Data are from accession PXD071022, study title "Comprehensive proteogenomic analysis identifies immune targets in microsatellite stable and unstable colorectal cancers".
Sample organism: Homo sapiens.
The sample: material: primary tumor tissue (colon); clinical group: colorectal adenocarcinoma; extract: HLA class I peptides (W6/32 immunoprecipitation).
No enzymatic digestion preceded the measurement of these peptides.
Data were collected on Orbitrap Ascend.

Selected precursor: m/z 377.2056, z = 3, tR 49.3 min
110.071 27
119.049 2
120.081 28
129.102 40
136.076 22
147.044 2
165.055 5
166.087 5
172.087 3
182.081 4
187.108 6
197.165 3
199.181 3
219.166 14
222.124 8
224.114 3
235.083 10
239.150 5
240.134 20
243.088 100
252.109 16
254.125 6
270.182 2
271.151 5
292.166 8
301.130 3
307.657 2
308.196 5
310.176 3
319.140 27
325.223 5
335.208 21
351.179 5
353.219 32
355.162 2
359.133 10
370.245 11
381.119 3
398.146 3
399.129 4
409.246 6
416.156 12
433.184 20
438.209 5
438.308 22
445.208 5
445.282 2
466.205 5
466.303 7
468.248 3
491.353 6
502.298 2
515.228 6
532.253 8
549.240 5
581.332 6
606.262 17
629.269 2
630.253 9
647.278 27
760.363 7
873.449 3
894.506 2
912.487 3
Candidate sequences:
  QKLIDVNHY (99%)
PTMs: none
Chemical formula: C51H80N14O15
Monoisotopic mass: 1128.5928 Da
Share of listed intensity explained: 48%
Cleavages seen: 7 of 8
Protein match: Spectrin alpha chain, non-erythrocytic 1 (SPTAN1, Q13813)
Position in protein: 636-644
Taxon: Homo sapiens
Peak identities: 353.219 = b3-17 | 120.081 = b2-18(2+) | 110.071 = H immonium | 319.140 = y2 | 647.278 = y5 | 136.076 = Y immonium | 433.184 = y3 | 240.134 = b2-17 | 252.109 = int NH | 416.156 = y3-17 | 370.245 = b3 | 630.253 = y5-17 | 532.253 = y4 | 466.303 = b4-17 | 760.363 = y6 | 581.332 = b5-17 | 515.228 = y4-17 | 254.125 = y6(3+) | 466.205 = int DVNH | 239.150 = b2-18 | 351.179 = int VNH | 182.081 = y1 | 301.130 = y2-18 | 224.114 = int NH-28 | 873.449 = y7 | 629.269 = y5-18